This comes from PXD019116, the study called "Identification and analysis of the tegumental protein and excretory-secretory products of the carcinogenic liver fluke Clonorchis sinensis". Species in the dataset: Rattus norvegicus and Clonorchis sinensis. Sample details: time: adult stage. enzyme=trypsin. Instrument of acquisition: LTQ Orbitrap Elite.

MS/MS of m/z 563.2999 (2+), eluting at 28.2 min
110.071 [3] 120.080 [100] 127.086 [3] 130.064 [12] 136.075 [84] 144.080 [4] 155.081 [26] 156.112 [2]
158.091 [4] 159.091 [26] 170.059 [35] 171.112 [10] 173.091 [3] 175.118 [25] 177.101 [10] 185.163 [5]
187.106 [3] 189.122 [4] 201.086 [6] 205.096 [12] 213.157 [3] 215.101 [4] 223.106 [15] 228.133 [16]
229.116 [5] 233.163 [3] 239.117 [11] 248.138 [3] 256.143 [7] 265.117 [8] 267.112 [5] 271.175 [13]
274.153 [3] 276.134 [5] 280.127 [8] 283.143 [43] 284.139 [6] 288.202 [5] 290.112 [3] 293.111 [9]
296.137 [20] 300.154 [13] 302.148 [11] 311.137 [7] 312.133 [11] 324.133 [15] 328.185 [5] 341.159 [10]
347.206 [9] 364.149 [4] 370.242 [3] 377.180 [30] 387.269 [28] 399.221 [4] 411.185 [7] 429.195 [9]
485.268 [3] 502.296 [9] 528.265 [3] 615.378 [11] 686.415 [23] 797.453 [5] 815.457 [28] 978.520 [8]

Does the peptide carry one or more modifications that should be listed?
No modification to report.

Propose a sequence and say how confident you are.
FYEALDVIR (99%)

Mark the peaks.
120.080 imm. F | 136.075 imm. Y | 283.143 a2 | 815.457 y7 | 387.269 y3 | 175.118 y1 | 686.415 y6 | 300.154 int ALD | 271.175 y2-17 | 615.378 y5 | 502.296 y4 | 293.111 int YE | 429.195 int EALD | 978.520 y8 | 265.117 int YE-28 | 311.137 b2 | 201.086 int EA | 288.202 y2 | 229.116 int LD | 185.163 int VI-28 | 797.453 y7-18 | 328.185 int LDV | 364.149 int YEA | 399.221 int ALDV | 158.091 y1-17 | 215.101 int DV | 213.157 int VI | 187.106 int DV-28 | 173.091 int EA-28 | 485.268 y4-17 | 370.242 y3-17

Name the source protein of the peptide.
glutathione transferase (CLF_106403, H2KRI2, Clonorchis sinensis), residues 169 to 177; it is shared, with other genes numbering 1.

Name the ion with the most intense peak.
m/z 120.080 is due to imm. F, that is, the immonium ion of phenylalanine.